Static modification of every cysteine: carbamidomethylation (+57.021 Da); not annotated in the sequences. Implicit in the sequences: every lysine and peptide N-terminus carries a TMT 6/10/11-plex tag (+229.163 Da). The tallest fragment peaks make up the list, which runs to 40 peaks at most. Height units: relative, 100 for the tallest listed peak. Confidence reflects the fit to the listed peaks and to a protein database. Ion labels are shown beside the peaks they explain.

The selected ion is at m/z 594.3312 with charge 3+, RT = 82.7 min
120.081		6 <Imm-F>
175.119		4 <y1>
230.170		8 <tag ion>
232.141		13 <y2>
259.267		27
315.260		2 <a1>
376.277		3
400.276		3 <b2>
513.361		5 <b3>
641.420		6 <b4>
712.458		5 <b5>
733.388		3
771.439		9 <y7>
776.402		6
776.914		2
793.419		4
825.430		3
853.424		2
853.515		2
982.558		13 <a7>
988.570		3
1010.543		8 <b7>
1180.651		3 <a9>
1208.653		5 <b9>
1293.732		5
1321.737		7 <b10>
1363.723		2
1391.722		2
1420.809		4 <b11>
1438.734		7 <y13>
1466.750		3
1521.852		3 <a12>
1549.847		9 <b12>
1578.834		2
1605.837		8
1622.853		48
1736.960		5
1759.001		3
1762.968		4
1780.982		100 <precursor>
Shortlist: {"LGIQAFEPTLVEGR with a sodium ion in place of a proton (+21.982 Da); the site is not settled": "90%"}

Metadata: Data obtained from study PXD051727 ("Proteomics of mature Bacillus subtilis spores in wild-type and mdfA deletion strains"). Sample source (organism): Bacillus subtilis PY79. The study asks how metabolic differentiation during sporulation, which depends on the mdfA (yjbA) gene, affects the proteome of mature Bacillus subtilis spores. Wild-type and mdfA deletion spores were labelled with two TMT10plex tags (129C and 130N), combined, and split into eight high-pH reversed-phase fractions. Proteolysis was carried out with trypsin. Spectrometer: Orbitrap Fusion.